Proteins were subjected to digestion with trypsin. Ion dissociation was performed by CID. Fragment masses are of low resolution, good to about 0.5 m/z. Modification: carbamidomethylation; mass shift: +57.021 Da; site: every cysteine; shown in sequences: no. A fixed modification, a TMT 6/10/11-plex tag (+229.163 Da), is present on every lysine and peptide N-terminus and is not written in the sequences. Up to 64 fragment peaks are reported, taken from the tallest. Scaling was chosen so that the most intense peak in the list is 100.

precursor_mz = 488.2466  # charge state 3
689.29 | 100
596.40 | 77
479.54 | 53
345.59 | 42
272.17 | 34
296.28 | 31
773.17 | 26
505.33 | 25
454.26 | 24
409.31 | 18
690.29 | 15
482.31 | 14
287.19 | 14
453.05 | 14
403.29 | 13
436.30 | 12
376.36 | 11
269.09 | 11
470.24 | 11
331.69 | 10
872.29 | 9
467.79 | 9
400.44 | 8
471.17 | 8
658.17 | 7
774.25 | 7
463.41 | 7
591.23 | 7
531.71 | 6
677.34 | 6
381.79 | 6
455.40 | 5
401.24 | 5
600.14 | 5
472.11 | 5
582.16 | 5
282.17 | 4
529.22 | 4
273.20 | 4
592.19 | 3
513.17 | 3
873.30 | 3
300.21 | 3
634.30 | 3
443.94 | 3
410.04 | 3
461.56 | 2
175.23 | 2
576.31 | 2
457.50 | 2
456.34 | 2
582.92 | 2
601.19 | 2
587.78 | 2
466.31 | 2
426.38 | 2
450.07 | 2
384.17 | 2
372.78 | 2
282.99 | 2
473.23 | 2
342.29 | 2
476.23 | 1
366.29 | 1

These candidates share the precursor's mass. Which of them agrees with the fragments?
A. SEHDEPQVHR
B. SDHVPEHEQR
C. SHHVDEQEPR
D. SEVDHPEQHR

Answer: C
The b and y ion matches total 3 for A, 1 for B, 18 for C and 2 for D.

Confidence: 99%
Matched peaks:
* 269.09 = b5 3+
* 272.17 = y2
* 296.28 = b3 2+
* 345.59 = b4 2+
* 403.29 = b5 2+
* 436.30 = b2-H2O or y7 2+
* 454.26 = b2
* 455.40 = b2 iso1
* 467.79 = b6 2+
* 482.31 = precursor-H2O 3+
* 505.33 = y8 2+
* 529.22 = y4
* 531.71 = b7 2+
* 591.23 = b3
* 592.19 = b3 iso1
* 596.40 = b8 2+
* 658.17 = y5
* 773.17 = y6
* 774.25 = y6 iso1
* 872.29 = y7
* 873.30 = y7 iso1